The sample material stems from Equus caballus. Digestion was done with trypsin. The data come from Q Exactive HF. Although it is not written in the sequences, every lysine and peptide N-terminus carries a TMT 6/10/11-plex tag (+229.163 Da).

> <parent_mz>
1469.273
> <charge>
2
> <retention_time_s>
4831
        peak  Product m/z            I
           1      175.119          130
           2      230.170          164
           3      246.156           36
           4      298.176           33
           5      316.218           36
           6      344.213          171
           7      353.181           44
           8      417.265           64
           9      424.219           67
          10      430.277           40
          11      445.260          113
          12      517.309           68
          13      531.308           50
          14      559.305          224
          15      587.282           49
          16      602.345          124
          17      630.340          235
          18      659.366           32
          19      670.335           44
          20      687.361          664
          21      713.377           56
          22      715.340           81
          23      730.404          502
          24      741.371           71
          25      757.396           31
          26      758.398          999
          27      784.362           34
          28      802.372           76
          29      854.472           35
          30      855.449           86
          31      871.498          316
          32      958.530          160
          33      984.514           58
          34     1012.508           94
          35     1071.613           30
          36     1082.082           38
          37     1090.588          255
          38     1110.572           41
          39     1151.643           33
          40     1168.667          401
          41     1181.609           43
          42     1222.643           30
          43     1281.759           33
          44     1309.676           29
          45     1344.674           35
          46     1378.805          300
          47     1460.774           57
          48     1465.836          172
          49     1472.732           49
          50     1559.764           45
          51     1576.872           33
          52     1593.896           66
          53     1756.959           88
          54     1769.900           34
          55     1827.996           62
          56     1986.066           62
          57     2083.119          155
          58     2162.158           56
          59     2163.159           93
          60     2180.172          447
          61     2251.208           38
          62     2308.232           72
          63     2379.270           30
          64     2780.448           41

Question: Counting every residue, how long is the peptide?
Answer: 28 residues long.

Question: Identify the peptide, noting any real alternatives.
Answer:
#1 NTNAGAPPGTAYQSPLPLSPGSLSALAR 99%

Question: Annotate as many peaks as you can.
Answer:
  758.398 b6
  687.361 b5
  730.404 a6
  2180.172 y22
  1168.667 y12
  871.498 y9
  1378.805 y14
  1090.588 y22++
  630.340 b4
  559.305 b3
  1465.836 y15
  344.213 b1
  230.170 tag ion
  958.530 y10
  2083.119 y21
  175.119 y1
  602.345 a4
  445.260 b2
  2163.159 y22-NH3
  1756.959 y17
  855.449 b7
  2308.232 y24
  741.371 b6-NH3
  517.309 y5
  424.219 int(PPGTA)
  1593.896 y16
  417.265 a2
  1827.996 y18
  1986.066 y20
  1460.774 precursor-NH3++
  2162.158 y22-H2O
  531.308 a3
  587.282 int(PPGTAY)
  1472.732 b13
  1559.764 b14
  670.335 b5-NH3
  353.181 int(PPGT)
  1181.609 b11
  1110.572 b10
  430.277 y4
  2251.208 y23
  1082.082 y22-NH3++
  246.156 y2
  316.218 a1
  854.472 y9-NH3
  1344.674 b12
  1769.900 b16
  1281.759 y13
  1576.872 y16-NH3
  298.176 int(SPL)
  1151.643 y12-NH3
  659.366 a5
  1071.613 y11
  2379.270 y25